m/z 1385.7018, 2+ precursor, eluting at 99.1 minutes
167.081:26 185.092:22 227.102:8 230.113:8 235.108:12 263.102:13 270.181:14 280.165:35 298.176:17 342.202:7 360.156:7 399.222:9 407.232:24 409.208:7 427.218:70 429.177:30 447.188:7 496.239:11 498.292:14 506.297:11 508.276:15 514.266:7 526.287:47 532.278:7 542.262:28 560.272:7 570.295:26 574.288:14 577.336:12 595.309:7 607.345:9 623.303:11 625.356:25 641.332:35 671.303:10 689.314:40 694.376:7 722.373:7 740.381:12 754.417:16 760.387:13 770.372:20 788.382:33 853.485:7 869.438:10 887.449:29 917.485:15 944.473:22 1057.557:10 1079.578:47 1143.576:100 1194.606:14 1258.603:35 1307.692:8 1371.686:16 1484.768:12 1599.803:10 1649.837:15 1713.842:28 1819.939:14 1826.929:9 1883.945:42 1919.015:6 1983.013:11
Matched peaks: 1143.576 -> y9, 427.218 -> internal PSIE, 1079.578 -> y9-64, 526.287 -> internal PSIEV, 1883.945 -> y16, 689.314 -> b6, 641.332 -> y5, 280.165 -> internal PSI-18, 1258.603 -> y10, 788.382 -> b7, 429.177 -> b4-18, 887.449 -> b8, 542.262 -> b5-18, 1713.842 -> y14, 570.295 -> y4, 167.081 -> internal PS-18, 625.356 -> internal PSIEVV, 407.232 -> y3, 185.092 -> internal PS, 944.473 -> b9, 770.372 -> b7-18, 298.176 -> internal PSI, 754.417 -> y6, 1371.686 -> y11, 917.485 -> y7, 1649.837 -> y14-64, 1194.606 -> y10-64, 574.288 -> internal PEYLA, 1819.939 -> y16-64, 270.181 -> internal VGI, 263.102 -> b2, 760.387 -> a7, 235.108 -> a2, 577.336 -> y5-64, 1484.768 -> y12, 1983.013 -> y17, 506.297 -> y4-64, 671.303 -> b6-18, 869.438 -> b8-18, 1057.557 -> b10, 1599.803 -> y13, 1826.929 -> y15, 1307.692 -> y11-64, 227.102 -> internal PE, 560.272 -> b5, 342.202 -> internal IEV, 853.485 -> y7-64, 360.156 -> b3, 447.188 -> b4, 532.278 -> a5, 1919.015 -> y17-64
Potential peptides: {"DFPSIEVVGINDLLDPEYLAYM[+15.9949]LK": 0.99}
Error: +2.4 ppm
Bond coverage: 19 of 23
Measured neutral mass: 2769.389 Da
Order not shown by the fragments: D1-F2, P16-E17, M22-K24

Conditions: The sample comes from Candidatus Thiodictyon syntrophicum str. Cad16. Cell pellets lysed in sodium deoxycholate, sonicated, digested with iST kit; nanoLC C18 column, Q Exactive DDA, label-free quantification with MaxQuant. Protease: trypsin. Fragment spectra were generated by HCD and measured on Q Exactive.